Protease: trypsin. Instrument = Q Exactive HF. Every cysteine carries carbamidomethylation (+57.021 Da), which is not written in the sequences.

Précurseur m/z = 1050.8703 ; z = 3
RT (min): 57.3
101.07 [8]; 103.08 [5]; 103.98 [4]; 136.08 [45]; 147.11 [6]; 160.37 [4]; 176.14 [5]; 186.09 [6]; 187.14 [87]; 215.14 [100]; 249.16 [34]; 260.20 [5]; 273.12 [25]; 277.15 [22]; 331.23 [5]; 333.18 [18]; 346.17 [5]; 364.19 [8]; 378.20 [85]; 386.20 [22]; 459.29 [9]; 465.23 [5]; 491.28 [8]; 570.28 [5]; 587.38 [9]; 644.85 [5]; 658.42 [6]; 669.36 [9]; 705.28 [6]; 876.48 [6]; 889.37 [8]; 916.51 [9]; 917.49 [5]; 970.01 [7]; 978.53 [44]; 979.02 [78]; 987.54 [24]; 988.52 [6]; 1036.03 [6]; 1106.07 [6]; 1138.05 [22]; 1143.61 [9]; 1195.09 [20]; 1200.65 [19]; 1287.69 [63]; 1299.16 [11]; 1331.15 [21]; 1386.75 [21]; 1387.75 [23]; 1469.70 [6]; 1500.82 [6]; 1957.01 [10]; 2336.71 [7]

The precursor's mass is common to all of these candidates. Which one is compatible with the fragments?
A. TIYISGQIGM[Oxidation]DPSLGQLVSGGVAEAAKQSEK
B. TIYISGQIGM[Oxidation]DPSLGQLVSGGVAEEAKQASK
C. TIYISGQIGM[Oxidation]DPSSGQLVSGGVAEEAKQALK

Candidate C.

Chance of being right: 0.99
Fragment ions: {"101.07": "imm(Q)", "136.08": "imm(Y)", "147.11": "y1", "187.14": "a2", "215.14": "b2", "249.16": "IY-CO internal", "260.20": "y2", "273.12": "SGQ internal", "277.15": "IY internal", "331.23": "y3", "346.17": "YIS-H2O internal", "364.19": "YIS internal", "378.20": "b3", "386.20": "ISGQ internal", "459.29": "y4", "491.28": "b4", "570.28": "PSSGQL internal", "587.38": "y5", "658.42": "y6", "876.48": "b8", "916.51": "y8", "970.01": "y20-NH3++", "978.53": "y20++", "979.02": "y20++ M+1", "987.54": "y9", "1036.03": "y21++", "1106.07": "y23-CH4SO++", "1138.05": "y23++", "1200.65": "y12", "1287.69": "y13", "1386.75": "y14", "1387.75": "y14 M+1"}